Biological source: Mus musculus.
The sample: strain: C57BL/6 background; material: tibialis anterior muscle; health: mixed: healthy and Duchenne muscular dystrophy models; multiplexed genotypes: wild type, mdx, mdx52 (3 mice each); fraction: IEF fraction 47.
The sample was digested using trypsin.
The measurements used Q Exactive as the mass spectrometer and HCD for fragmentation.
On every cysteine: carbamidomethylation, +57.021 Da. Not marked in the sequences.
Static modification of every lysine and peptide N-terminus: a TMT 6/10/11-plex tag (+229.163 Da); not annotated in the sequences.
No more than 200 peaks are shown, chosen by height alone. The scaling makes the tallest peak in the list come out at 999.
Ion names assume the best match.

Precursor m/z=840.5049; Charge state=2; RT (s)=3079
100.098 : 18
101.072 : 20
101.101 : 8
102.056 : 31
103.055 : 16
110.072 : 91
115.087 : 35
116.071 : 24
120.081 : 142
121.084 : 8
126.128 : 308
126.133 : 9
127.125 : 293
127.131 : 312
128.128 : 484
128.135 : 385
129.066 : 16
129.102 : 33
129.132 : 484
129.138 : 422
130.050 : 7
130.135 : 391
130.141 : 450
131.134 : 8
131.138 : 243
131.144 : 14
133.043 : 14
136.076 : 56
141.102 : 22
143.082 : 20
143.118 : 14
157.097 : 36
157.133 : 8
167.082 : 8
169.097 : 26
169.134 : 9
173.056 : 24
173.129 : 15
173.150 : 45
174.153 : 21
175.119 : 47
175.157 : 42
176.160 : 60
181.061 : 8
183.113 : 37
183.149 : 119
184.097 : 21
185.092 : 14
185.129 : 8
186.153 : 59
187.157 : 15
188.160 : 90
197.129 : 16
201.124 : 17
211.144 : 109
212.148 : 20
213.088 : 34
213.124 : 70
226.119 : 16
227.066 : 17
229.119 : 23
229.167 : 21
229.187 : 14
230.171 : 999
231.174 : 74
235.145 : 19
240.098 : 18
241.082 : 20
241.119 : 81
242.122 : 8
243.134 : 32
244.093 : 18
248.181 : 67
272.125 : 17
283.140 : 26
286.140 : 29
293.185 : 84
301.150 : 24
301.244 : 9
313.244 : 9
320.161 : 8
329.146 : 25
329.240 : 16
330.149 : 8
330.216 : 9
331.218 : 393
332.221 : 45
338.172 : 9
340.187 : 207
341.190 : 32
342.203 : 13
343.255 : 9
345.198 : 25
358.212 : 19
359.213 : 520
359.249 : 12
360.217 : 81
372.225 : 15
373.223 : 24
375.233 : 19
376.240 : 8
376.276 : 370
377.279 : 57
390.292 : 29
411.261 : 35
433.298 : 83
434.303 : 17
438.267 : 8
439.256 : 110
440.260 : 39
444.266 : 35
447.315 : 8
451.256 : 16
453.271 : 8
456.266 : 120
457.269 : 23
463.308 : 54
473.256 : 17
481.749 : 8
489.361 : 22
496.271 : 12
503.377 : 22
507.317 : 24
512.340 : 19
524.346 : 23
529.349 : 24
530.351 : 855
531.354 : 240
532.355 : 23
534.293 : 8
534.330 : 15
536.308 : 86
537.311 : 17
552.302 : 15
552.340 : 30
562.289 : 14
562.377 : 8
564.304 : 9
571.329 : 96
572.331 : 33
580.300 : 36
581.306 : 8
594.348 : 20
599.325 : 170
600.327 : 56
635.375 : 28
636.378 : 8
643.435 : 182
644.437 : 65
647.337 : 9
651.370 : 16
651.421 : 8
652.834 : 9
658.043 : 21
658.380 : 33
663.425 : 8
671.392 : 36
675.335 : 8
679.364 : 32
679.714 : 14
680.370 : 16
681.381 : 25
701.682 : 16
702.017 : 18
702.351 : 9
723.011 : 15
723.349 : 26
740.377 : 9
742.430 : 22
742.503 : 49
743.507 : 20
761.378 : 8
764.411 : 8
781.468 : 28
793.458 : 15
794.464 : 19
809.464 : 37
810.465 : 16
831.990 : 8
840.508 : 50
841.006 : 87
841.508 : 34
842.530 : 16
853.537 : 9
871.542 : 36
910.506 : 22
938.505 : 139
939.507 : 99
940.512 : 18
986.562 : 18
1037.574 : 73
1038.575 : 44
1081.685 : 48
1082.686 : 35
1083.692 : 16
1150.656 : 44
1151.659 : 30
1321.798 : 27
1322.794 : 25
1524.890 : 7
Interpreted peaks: tag ion 230.171, y(3) 530.351, b(1) 359.213, reporter 128.128, reporter 129.132, reporter 130.141, reporter 129.138, a(1) 331.218, reporter 130.135, reporter 128.135, y(1) 376.276, reporter 127.131, reporter 126.128, reporter 127.125, reporter 131.138, y(3) isotope 531.354, internal PLE 340.187, y(4) 643.435, b(3) 599.325, b(6) 938.505, b(2) 456.266, internal PL-CO 183.149, internal PLEV 439.256, internal PL 211.144, b(6) isotope 939.507, a(3) 571.329, p++ isotope 841.006, y(2) 433.298, b(1) isotope 360.217, internal PE[Methyl] 241.119, tag ion isotope 231.174, b(7) 1037.574, internal PE[Methyl]-CO 213.124, y(4) isotope 644.437, y(1) isotope 377.279, b(3) isotope 600.327, p++ 840.508, y(5) 742.503, y(8) 1081.685, a(1) isotope 332.221, b(8) 1150.656, b(7) isotope 1038.575, internal PLEV isotope 440.260, b(5) 809.464, internal PE[Methyl]PLE 580.300, y(6) 871.542, y(8) isotope 1082.686, p++ 2nd isotope 841.508, a(3) isotope 572.331, internal LE 243.134, internal PLE isotope 341.190, internal PE[Methyl]PLEV 679.364, imm(E) 102.056, b(8) isotope 1151.659, internal PLEVL 552.340, a(5) 781.468, y(10) 1321.798, y(10) isotope 1322.794, y(3) 2nd isotope 532.355, internal EV 229.119, b(2) isotope 457.269, a(6) 910.506, internal PL isotope 212.148, y(5) isotope 743.507, y(3)-H2O 512.340, b(6) 2nd isotope 940.512, internal EV-CO 201.124, y(2) isotope 434.303, b(5) isotope 810.465, internal PE[Methyl]PLEV isotope 680.370, y(8) 2nd isotope 1083.692, internal PE[Methyl]PL 451.256, reporter 131.144, internal LEV 342.203, y(1)-NH3 359.249, y(6)-H2O 853.537, reporter 126.133, internal PE[Methyl]P 338.172, reporter 131.134, p-NH3++ 831.990, internal PE[Methyl] isotope 242.122, internal PE[Methyl]PLE isotope 581.306, internal PE[Methyl]P-H2O 320.161
Top hit: EPE[Methyl]PLEVLPGK
How sure: highly likely, 90%
Elemental formula: C72[13C]8H132N14[15N]2O22
Mass error: +2.5 ppm
Matched intensity: 79%
Backbone bonds with an ion: 9 of 10
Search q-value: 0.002
Taxon: Mus musculus
Observed mass: 1678.995 Da
Order taken from the database: P4-L5